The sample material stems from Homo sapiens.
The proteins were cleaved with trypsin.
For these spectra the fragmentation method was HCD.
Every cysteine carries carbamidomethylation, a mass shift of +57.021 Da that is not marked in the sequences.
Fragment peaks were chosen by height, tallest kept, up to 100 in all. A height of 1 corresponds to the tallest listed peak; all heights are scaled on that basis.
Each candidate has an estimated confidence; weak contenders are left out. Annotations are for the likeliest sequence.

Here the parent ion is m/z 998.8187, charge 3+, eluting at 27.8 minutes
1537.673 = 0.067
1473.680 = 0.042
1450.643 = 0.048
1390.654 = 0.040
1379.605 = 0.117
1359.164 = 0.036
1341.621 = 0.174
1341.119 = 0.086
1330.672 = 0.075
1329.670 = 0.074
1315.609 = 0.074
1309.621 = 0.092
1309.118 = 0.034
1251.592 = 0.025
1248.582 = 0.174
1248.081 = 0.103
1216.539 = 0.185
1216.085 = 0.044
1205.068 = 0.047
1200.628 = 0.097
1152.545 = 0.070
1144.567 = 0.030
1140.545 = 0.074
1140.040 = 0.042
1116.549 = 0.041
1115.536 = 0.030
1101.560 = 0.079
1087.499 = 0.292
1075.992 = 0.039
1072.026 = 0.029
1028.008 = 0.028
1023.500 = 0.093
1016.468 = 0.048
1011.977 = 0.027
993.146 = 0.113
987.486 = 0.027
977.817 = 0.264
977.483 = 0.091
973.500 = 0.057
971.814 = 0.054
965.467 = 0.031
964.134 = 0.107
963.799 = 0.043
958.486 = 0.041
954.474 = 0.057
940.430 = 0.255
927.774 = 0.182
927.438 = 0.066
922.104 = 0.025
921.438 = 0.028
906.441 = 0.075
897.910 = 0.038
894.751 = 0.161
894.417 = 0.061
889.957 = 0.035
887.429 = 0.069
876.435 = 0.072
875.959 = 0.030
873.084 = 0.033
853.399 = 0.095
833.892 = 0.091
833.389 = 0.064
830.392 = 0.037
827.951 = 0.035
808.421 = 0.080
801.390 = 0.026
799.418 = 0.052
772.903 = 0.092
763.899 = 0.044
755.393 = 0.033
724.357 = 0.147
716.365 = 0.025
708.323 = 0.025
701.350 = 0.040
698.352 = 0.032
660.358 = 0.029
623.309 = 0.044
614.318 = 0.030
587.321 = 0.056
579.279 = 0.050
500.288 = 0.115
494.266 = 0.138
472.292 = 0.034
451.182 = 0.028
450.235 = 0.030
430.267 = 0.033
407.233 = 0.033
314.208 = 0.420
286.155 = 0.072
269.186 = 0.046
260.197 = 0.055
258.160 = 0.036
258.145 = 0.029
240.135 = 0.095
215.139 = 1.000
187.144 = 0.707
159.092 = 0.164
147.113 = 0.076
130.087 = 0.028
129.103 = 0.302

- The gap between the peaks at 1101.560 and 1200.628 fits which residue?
  Difference 99.068, in line with valine (V) (residue mass 99.068).

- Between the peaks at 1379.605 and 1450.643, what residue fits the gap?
  Observed difference: 71.038. Matching residue: alanine (A). Residue mass: 71.037.

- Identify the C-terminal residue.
  Lysine (K).

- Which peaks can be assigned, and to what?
  y1 147.113, y2 260.197, y3 407.233, y4 494.266, y5 623.309, y6 724.357, y7 853.399, y8 940.430, y9 1087.499, y10 1216.539, y11 1379.605, y12 1450.643, y13 1537.673, y14^2 833.389, y15^2 897.910, y18^2 1075.992, y19^2 1140.040, y21^2 1248.081, y22^2 1341.119, y22^3 894.417, y23^2 1390.654, y23^3 927.438, b2 215.139, b3 314.208, b4 500.288, b5 587.321, b6 716.365, b8 973.500, b9 1101.560, b10 1200.628, b11 1329.670, b13^2 772.903, b14^2 808.421, b15^2 889.957, b16^2 954.474, b17^2 1028.008, y1-18 129.103, y1-17 130.087, y4-64 430.267, y6-64 660.358, y8-64 876.435, y9-64 1023.500, y10-64 1152.545, y11-64 1315.609, y13-64 1473.680, y14-64^2 801.390, y21-64^2 1216.085, y22-64^2 1309.118, b6-18 698.352, b13-18^2 763.899, b14-18^2 799.418, a2 187.144, a4 472.292, precursor-64^3 977.483, precursor-17^3 993.146, internal-EK-18 240.135, internal-EK 258.145, internal-VW-28 258.160, internal-VW 286.155, internal-KSAY 450.235, internal-SAYE 451.182, immonium W 159.092, y14^2 iso1 833.892, y22^3 iso1 894.751, y23^3 iso1 927.774, precursor-64^3 iso1 977.817, y19^2 iso1 1140.545, y21^2 iso1 1248.582, y22-64^2 iso1 1309.621, b11 iso1 1330.672, y22^2 iso1 1341.621

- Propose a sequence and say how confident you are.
  TLVWSEKEQVEKSAYEFSETESM[Oxidation]LK
Reliability: 0.99
Other possibilities: nothing close